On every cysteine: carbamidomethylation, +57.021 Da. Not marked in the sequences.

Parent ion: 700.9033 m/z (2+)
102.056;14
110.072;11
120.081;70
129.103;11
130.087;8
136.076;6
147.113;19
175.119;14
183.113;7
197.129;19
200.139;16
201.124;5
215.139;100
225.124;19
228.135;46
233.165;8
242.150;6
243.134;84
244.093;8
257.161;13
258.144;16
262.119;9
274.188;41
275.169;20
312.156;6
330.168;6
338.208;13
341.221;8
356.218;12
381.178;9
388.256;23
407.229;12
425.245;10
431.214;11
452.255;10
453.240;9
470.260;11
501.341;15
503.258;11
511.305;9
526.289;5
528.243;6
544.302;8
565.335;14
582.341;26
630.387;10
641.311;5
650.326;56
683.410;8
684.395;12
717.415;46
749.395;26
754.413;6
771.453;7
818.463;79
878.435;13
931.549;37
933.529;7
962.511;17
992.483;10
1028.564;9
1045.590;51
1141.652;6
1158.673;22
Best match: ELLNLTSELLQK
Confidence: 50%
Not ruled out: EILNLTSELLQK (confidence 50%)
Neutral mass: 1399.792 Da
Peak annotations (top candidate): 102.06 = a(1)+, 129.10 = y(1)-H2O+, 130.09 = y(1)-NH3+, 147.11 = y(1)+, 200.14 = internal LN-CO, 215.14 = a(2)+, 225.12 = b(2)-H2O+, 228.14 = internal LN, 242.15 = internal LQ, 243.13 = b(2)+, 257.16 = y(2)-H2O+, 258.14 = y(2)-NH3+, 275.17 = y(2)+, 312.16 = internal SEL-H2O, 330.17 = internal SEL, 338.21 = b(3)-H2O+, 341.22 = internal LLN, 356.22 = b(3)+, 388.26 = y(3)+, 431.21 = internal LTSE, 452.26 = b(4)-H2O+, 453.24 = b(4)-NH3+, 470.26 = b(4)+, 501.34 = y(4)+, 565.34 = b(5)-H2O+, 630.39 = y(5)+, 684.40 = b(6)+, 717.42 = y(6)+, 818.46 = y(7)+, 931.55 = y(8)+, 1028.56 = y(9)-NH3+, 1045.59 = y(9)+, 1141.65 = y(10)-NH3+, 1158.67 = y(10)+

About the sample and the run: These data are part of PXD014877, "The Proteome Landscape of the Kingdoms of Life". Recorded for this sample: organism: Gallus gallus; fraction: high-pH fraction 7. Proteins were subjected to digestion with trypsin. Acquisition: HCD on Q Exactive.